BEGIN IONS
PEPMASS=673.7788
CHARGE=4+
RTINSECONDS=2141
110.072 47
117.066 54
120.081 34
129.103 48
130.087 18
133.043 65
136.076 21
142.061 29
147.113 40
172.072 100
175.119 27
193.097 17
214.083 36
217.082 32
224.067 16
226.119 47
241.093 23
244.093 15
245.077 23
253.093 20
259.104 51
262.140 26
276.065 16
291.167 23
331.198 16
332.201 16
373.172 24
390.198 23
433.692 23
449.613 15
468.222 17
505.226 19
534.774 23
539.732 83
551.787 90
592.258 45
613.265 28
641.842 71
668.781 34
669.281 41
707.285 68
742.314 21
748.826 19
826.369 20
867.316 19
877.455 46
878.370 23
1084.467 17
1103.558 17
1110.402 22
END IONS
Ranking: {"[Carbamidomethyl]-SNPDQRDVDHDFVGDAC[Carbamidomethyl]DSDQDK": 0.75}
Precursor neutral mass: 2691.086 Da
Fragment ions: 147.113 is y1 +K; 262.140 is y2 +D; 390.198 is y3 +Q; 505.226 is y4 +D; 592.258 is y5 +S; 707.285 is y6 +D; 867.316 is y7 +C[Carbamidomethyl]; 1110.402 is y10 +GDA; 259.104 is b2 +[Carbamidomethyl]-SN; 1084.467 is b9; 668.781 is b11^2 +HD; 742.314 is b12^2 +F; 129.103 is y1-H2O; 130.087 is y1-NH3; 373.172 is y3-NH3; 241.093 is b2-H2O; 117.066 is a1; 244.093 is int(GDA); 110.072 is imm(H); 120.081 is imm(F); 133.043 is imm(C(cam)); 669.281 is b11^2 iso1

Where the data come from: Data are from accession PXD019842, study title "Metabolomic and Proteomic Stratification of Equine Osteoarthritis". In terms of species, the sample is from Equus caballus. Sample conditions: material: synovial fluid; extract: ProteoMiner depleted. Digestion enzyme: trypsin. Which instrument? Q Exactive.